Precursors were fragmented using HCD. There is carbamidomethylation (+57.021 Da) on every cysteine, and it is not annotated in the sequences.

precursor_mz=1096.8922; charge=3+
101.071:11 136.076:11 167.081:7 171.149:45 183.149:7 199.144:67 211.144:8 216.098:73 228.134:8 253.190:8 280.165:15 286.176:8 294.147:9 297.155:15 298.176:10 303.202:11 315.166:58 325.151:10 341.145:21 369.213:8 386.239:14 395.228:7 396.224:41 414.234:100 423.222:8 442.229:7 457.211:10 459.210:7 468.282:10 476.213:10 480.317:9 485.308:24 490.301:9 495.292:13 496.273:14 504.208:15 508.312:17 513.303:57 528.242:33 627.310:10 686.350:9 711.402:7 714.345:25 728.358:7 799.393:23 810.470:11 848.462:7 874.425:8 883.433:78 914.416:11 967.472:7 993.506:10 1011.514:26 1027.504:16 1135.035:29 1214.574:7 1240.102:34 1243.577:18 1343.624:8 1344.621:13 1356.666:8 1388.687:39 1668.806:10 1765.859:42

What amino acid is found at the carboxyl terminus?
Residue: lysine (K).

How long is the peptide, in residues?
30 amino acid residues.

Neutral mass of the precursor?
Subtract 1.00728 from the m/z and multiply the result by 3: 3287.655 Da.

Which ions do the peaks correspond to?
[(528.242, "y4"), (627.310, "y5 +V"), (728.358, "y6 +T"), (799.393, "y7 +A"), (914.416, "y8 +D"), (1027.504, "y9 +L"), (1243.577, "y11 +TD"), (1356.666, "y12 +I"), (1668.806, "y15 +PSQ"), (1765.859, "y16 +P"), (883.433, "y16++"), (1135.035, "y20++"), (1240.102, "y22++ +PL"), (1388.687, "y25++ +PSL"), (199.144, "b2 +VV"), (286.176, "b3 +S"), (414.234, "b4 +Q"), (513.303, "b5 +V"), (810.470, "b8 +PSL"), (874.425, "y16-H2O++"), (396.224, "b4-H2O"), (495.292, "b5-H2O"), (496.273, "b5-NH3"), (171.149, "a2"), (386.239, "a4"), (485.308, "a5"), (183.149, "internal-LP-CO"), (211.144, "internal-LP"), (216.098, "internal-SQ"), (228.134, "internal-QV"), (280.165, "internal-PSL-H2O"), (297.155, "internal-VSQ-H2O"), (298.176, "internal-PSL"), (315.166, "internal-VSQ"), (341.145, "internal-PDQ"), (395.228, "internal-PSLP"), (423.222, "internal-PLPD"), (504.208, "internal-PDQY"), (508.312, "internal-PSLPL"), (714.345, "internal-PLPDQY"), (101.071, "imm(Q)"), (136.076, "imm(Y)")]

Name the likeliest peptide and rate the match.
VVSQVPSLPLPDQYPPSQITDLDATVHEDK
Probability correct: 99%

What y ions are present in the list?
y4, y5, y6, y7, y8, y9, y11, y12, y15, y16, y20, y22 and y25.

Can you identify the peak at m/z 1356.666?
m/z 1356.666 is assigned as y12, that is, the last 12 residues (ITDLDATVHEDK), charge 1+.